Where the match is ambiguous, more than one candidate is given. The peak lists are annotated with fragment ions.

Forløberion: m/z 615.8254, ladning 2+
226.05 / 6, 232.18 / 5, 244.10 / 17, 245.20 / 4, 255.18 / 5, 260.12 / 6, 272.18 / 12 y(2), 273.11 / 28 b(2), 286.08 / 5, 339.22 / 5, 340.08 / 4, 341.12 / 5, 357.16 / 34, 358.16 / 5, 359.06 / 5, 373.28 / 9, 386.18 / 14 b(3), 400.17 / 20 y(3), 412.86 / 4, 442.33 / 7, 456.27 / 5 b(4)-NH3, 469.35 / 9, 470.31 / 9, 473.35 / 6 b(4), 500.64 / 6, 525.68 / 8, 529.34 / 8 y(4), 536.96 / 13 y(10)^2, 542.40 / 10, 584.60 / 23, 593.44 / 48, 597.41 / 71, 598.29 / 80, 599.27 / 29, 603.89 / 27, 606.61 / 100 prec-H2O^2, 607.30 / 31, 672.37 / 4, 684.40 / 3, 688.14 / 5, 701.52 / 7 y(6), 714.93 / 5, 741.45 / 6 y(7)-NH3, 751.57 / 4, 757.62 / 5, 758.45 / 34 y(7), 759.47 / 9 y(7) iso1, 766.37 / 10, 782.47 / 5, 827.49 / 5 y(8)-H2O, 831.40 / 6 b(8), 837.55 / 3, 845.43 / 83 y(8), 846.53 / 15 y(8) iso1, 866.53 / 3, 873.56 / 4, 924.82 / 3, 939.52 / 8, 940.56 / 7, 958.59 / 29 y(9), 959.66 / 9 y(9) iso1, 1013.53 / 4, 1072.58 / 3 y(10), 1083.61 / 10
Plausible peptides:
1) [Carbamidomethyl]-TNLSGTAEKPR	highly likely
Mods: carbamidomethylation on the N-terminus | Elemental formula: C50H87N17O19 | Share of listed intensity explained: 42% | From protein: Large ribosomal subunit protein uL18 (rplR, A6QJ76) | Position in protein: 20-30 | Measured neutral mass: 1229.636 Da | Order taken from the database: T6-A7, P10-R11

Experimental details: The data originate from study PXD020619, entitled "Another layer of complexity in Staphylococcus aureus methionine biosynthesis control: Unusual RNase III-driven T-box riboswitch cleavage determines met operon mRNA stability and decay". The origin of the sample is Staphylococcus aureus subsp. aureus str. Newman. Conditions of this sample: strain: Newman; material: cells; medium: chemically defined medium without methionine; treatment: methionine addition after methionine deprivation; dose: 10 mM methionine. Cleavage enzyme: trypsin. Fragment masses are of low resolution, good to about 0.5 m/z.